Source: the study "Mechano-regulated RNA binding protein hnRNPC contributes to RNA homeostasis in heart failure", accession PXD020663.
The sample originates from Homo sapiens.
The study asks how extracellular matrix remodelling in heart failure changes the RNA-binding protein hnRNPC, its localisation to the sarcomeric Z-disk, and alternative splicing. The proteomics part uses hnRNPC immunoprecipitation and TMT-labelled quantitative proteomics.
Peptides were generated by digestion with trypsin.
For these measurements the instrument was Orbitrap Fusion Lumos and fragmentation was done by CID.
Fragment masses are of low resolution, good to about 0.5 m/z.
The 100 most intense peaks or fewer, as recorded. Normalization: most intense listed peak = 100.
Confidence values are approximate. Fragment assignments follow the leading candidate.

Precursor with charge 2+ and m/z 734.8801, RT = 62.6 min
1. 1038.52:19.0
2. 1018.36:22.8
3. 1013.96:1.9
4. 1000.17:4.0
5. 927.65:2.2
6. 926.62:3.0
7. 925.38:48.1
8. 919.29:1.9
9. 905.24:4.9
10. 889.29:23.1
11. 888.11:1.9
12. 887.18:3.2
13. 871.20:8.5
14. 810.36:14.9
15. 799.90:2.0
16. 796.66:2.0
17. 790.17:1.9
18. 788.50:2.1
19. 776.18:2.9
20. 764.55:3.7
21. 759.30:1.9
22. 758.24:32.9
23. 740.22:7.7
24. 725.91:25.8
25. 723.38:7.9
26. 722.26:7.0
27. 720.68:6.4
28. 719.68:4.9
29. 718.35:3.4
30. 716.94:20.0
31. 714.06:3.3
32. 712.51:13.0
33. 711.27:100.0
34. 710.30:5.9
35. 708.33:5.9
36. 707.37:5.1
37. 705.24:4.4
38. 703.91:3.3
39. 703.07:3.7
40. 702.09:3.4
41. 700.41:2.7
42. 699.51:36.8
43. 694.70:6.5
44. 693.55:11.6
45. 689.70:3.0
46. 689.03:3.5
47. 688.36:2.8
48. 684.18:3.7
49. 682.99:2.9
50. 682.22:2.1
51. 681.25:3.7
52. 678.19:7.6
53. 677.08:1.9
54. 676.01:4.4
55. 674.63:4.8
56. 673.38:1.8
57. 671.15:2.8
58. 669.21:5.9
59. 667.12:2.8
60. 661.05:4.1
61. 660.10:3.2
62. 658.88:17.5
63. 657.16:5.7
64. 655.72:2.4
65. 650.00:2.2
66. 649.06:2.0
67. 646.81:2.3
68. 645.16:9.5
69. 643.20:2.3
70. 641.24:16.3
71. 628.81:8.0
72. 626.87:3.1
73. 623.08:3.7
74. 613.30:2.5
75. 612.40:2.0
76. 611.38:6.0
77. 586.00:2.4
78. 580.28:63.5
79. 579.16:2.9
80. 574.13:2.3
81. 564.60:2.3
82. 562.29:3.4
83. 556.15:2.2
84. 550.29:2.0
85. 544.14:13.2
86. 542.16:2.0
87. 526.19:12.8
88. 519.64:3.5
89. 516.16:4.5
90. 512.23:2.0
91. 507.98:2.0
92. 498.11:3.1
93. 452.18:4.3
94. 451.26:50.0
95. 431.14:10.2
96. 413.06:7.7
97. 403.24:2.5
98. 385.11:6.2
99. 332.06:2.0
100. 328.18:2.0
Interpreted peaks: 451.26 = y1 +K[TMTpro], 580.28 = y2 +E, 711.27 = y3 +M, 810.36 = y4 +V, 925.38 = y5 +D, 1038.52 = y6 +I, 332.06 = b3 +ESD, 431.14 = b4 +V, 544.14 = b5 +I, 758.24 = b7 +DV, 889.29 = b8 +M, 1018.36 = b9 +E, 562.29 = y2-H2O, 413.06 = b4-H2O, 526.19 = b5-H2O, 641.24 = b6-H2O, 740.22 = b7-H2O, 871.20 = b8-H2O, 725.91 = precursor-H2O(2+), 452.18 = y1 iso1, 759.30 = b7 iso1
Peptide candidates:
1. ESDVIDVMEK[TMTpro]	99%
Modified residues: a TMTpro tag on K10 | Formula: C56[13C]7H106N12[15N]2O23S | Calculated mass: 1467.7452 Da | Mass error: +0.3 ppm | Intensity explained: 57% | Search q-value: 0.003 | From protein: Sorbin and SH3 domain-containing protein 2 (SORBS2, O94875) | Taxon: Homo sapiens | Measured neutral mass: 1467.746 Da | Residues the ladder does not order: E1-D3